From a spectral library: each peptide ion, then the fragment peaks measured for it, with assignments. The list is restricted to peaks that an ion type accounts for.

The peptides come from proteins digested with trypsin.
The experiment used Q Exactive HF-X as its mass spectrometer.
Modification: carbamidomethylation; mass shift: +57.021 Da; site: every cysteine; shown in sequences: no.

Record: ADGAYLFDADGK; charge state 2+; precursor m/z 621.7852
120.0807	0.576 "imm F"
129.1020	0.577 "y1-H2O"
136.0753	0.777 "imm Y"
147.1118	0.331 "y1"
159.0761	0.290 "a2"
187.0708	0.407 "b2"
204.1335	0.420 "y2"
244.0922	1.000 "b3"
287.1358	0.172 "a4"
292.1300	0.161 "int GAY"
297.1189	0.144 "b4-H2O"
315.1298	0.173 "b4"
319.1611	0.270 "y3"
390.1986	0.222 "y4"
505.2214	0.281 "y5"
652.2916	0.596 "y6"
765.3776	0.455 "y7"
928.4353	0.404 "y8"
1056.4880	0.143 "y10"
How sure: 0.99

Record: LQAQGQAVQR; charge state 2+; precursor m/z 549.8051
101.0710	0.056 "imm Q"
112.0871	0.021 "imm R-NH3"
172.1081	0.030 "int QA-CO"
175.1181	0.142 "y1"
200.1032	0.078 "int QA"
214.1548	0.034 "a2"
225.1220	0.171 "b2-NH3"
242.1489	0.469 "b2"
286.1494	0.039 "y2-NH3"
295.1769	0.018 "b3-H2O"
303.1769	0.074 "y2"
313.1854	0.097 "b3"
328.1618	0.029 "int QAQ"
402.2456	0.053 "y3"
473.2805	0.132 "y4"
584.3106	0.021 "y5-NH3"
601.3414	0.051 "y5"
658.3614	0.423 "y6"
769.3940	0.060 "y7-NH3"
786.4197	0.290 "y7"
840.4250	0.028 "y8-NH3"
857.4564	1.000 "y8"
968.4874	0.109 "y9-NH3"
985.5129	0.037 "y9"
How sure: 0.99